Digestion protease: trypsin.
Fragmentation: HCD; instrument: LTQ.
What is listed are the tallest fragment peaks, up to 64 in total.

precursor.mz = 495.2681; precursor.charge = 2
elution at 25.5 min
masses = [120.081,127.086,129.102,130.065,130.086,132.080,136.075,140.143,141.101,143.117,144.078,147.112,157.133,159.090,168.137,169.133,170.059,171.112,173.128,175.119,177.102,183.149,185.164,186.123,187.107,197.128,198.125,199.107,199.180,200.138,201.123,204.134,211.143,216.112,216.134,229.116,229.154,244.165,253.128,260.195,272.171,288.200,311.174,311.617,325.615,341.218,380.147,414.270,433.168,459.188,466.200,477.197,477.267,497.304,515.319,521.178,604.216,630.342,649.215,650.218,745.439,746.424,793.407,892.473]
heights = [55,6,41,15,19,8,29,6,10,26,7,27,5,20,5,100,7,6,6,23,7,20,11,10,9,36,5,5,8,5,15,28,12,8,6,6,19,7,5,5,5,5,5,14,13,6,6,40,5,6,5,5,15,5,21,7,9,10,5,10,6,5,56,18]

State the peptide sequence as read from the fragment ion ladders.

Converting the precursor at m/z 495.2681 (2+) to neutral mass gives 988.522 Da.

y series, C-terminal residue first, counted from water plus a proton (19.018):
y1 147.112: +128.094 = K
y2 204.134: +57.022 = G
y4 414.270: +210.136 = a gap that could be L/I + P
y5 515.319: +101.049 = T
y6 630.342: +115.023 = D
y7 793.407: +163.065 = Y
y8 892.473: +99.066 = V
Spacing between the final y ion and MH+: 97.06 = P

Result: PVYDT[gap 210.136]GK, incomplete where a mass is shown.

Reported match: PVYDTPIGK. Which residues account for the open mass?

210.136 Da is PI, whose residues add up to 210.137.
The peptide's calculated mass is 988.523 Da.

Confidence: high, 99%
Peak identities:
- y1-H2O+, 129.102
- y1-NH3+, 130.086
- immonium Y, 136.075
- IG-CO internal, 143.117
- y1+, 147.112
- a2+, 169.133
- IG internal, 171.112
- PI-CO internal, 183.149
- y2-H2O+, 186.123
- y2-NH3+, 187.107
- b2+, 197.128
- TP internal, 199.107
- y2+, 204.134
- PI internal, 211.143
- YDT internal, 380.147
- y4+, 414.270
- YDTP internal, 477.197
- y5-H2O+, 497.304
- y5+, 515.319
- y6+, 630.342
- y7+, 793.407
- y8+, 892.473